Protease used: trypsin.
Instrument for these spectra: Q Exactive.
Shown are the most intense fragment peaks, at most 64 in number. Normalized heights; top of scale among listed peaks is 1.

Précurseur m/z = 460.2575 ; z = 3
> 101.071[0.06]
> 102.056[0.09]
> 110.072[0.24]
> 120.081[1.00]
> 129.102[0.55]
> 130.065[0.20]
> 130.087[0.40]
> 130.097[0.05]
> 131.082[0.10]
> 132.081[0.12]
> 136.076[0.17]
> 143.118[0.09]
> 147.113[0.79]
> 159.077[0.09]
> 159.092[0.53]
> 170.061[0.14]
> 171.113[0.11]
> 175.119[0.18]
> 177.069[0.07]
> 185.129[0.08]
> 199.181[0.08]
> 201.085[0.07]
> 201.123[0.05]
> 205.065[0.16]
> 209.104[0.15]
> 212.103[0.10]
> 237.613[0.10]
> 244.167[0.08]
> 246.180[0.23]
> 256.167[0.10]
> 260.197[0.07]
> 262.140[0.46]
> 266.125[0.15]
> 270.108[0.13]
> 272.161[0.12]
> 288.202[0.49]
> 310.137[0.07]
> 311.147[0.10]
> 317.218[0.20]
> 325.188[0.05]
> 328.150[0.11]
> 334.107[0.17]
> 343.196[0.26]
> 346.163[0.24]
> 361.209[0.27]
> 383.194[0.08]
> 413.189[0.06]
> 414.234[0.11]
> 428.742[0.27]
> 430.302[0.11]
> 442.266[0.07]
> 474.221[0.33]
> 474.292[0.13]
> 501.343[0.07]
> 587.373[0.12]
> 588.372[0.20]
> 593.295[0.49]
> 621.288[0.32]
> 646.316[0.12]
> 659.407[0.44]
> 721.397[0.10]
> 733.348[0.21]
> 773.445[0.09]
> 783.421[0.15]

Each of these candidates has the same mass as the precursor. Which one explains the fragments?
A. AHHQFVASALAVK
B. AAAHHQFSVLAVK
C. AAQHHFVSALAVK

It is A, AHHQFVASALAVK. How many b and y ions does each candidate match? 13 for A, 4 for B and 6 for C.

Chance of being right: 0.99
Assigned peaks:
147.113 → y1+
246.180 → y2+
317.218 → y3+
430.302 → y4+
501.343 → y5+
588.372 → y6+
659.407 → y7+
209.104 → b2+
346.163 → b3+
474.221 → b4+
237.613 → b4++
621.288 → b5+
311.147 → b5++
129.102 → y1-H2O+
130.087 → y1-NH3+
328.150 → b3-H2O+
593.295 → a5+
131.082 → internal-AS-CO
143.118 → internal-VA-CO
159.077 → internal-AS
171.113 → internal-VA
185.129 → internal-AL
256.167 → internal-ALA
266.125 → internal-HQ
272.161 → internal-SAL
343.196 → internal-ASAL
413.189 → internal-HQF
101.071 → immonium Q
110.072 → immonium H
120.081 → immonium F